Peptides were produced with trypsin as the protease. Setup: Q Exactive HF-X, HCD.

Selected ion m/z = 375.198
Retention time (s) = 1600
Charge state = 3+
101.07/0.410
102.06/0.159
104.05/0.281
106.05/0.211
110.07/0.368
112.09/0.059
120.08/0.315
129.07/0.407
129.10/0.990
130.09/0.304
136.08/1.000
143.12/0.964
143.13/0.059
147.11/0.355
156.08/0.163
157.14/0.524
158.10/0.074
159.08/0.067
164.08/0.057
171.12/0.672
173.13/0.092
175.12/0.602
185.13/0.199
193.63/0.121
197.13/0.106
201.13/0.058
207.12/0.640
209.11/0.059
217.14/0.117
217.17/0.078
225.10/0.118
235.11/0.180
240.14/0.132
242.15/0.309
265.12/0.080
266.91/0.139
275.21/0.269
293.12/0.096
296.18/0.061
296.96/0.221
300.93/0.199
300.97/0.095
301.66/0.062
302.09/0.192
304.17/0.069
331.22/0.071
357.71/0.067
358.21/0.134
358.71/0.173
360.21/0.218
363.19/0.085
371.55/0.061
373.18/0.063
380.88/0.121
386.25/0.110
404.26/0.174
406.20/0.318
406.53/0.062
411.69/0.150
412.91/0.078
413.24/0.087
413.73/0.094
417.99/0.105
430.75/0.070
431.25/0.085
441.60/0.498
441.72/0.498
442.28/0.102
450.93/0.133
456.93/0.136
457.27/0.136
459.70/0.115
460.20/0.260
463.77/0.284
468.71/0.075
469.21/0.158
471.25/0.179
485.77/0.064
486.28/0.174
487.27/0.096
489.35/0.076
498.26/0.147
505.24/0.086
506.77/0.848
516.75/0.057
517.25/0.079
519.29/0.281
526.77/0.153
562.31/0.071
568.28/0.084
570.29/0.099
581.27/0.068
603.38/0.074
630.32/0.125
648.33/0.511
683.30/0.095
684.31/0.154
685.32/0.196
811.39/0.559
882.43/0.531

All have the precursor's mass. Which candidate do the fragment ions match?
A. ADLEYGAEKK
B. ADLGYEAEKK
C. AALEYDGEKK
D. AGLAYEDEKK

Answer: D
Matched b and y ions by option: 3 for A, 3 for B, 3 for C and 12 for D.

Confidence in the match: secure
Matched peaks:
147.11 y1
275.21 y2
404.26 y3
519.29 y4
648.33 y5
811.39 y6
406.20 y6++
882.43 y7
441.72 y7++
498.26 y8++
526.77 y9++
129.07 b2
242.15 b3
129.10 y1-H2O
130.09 y1-NH3
386.25 y3-H2O
193.63 y3-H2O++
630.32 y5-H2O
101.07 a2
373.18 internal-DEK
102.06 imm E
136.08 imm Y